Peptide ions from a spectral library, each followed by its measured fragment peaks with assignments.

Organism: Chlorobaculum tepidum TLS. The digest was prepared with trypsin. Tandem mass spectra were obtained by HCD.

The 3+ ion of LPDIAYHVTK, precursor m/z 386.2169
183.113,0.095
183.149,0.238 <a2>
185.092,0.463
187.107,0.180
197.164,0.140
201.114,0.089
201.123,0.935
209.139,0.265
211.144,0.472 <b2>
213.087,1.000
215.102,0.224
229.118,0.277
230.150,0.111 <y2-H2O>
237.134,0.357
242.648,0.079 <y4^2>
248.160,0.360 <y2>
254.150,0.089
262.118,0.084
272.124,0.429
288.204,0.082
300.156,0.167
301.129,0.256
303.203,0.572
311.244,0.241
321.228,0.182
324.227,0.155
325.188,0.150
326.171,0.238 <b3>
335.170,0.076
338.182,0.095
339.239,0.382
343.198,0.081
347.229,0.198 <y3>
349.170,0.150
353.219,0.080
354.157,0.134
372.166,0.598
397.207,0.147
400.198,0.162
412.254,0.116
418.229,0.544
452.322,0.096
466.302,0.172
471.235,0.197
484.289,0.241 <y4>
485.250,0.177
507.328,0.107
517.298,0.479
525.339,0.406
560.272,0.121
572.283,0.185
584.318,0.094
600.277,0.176
637.342,0.126
638.423,0.087
647.351,0.200 <y5>
669.337,0.071
681.556,0.076
697.330,0.116
699.344,0.145
718.388,0.411 <y6>
831.470,0.121 <y7>
946.499,0.190 <y8>
1001.765,0.075
Estimated probability: 0.99

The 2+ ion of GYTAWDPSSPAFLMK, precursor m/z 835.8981
188.837,0.038
193.097,0.371 <a2>
201.123,0.054
213.087,0.076 <int. DP>
221.092,0.261 <b2>
258.123,0.064 <int. AW>
270.145,0.055
276.134,0.046
277.119,0.043
278.115,0.040
278.152,0.043 <y2>
285.087,0.067
291.135,0.040
302.113,0.090 <int. WD>
304.129,0.632 <b3-H2O>
316.165,0.142 <int. PAF>
322.140,0.287 <b3>
326.170,0.071
347.172,0.057
360.154,0.049
360.614,0.042
373.149,0.057 <int. AWD>
375.166,0.272 <b4-H2O>
381.212,0.052
385.208,0.042
389.215,0.053
391.237,0.105 <y3>
393.177,0.058 <b4>
401.256,0.060
429.249,0.100 <int. PAFL>
440.215,0.061 <int. PSSPA>
474.195,0.054 <int. TAWD>
486.739,0.047
489.261,0.051 <y9^2>
516.284,0.069
538.306,0.106 <y4>
544.276,0.100
553.267,0.046
560.287,0.069 <int. PAFLM>
561.301,0.059
587.285,0.060 <int. PSSPAF>
632.339,0.130
633.281,0.064
638.619,0.044
670.688,0.050
692.328,0.053
700.367,0.105
702.315,0.065
706.396,0.315 <y6>
793.430,0.113 <y7>
815.394,0.047
818.394,0.048
826.417,0.045
875.422,0.083
880.460,0.070 <y8>
946.435,0.047
972.474,0.544
977.512,1.000 <y9>
1001.759,0.053
1092.539,0.276 <y10>
1216.901,0.055
1222.572,0.051
1278.613,0.119 <y11>
1349.657,0.061 <y12>
Estimated probability: 0.99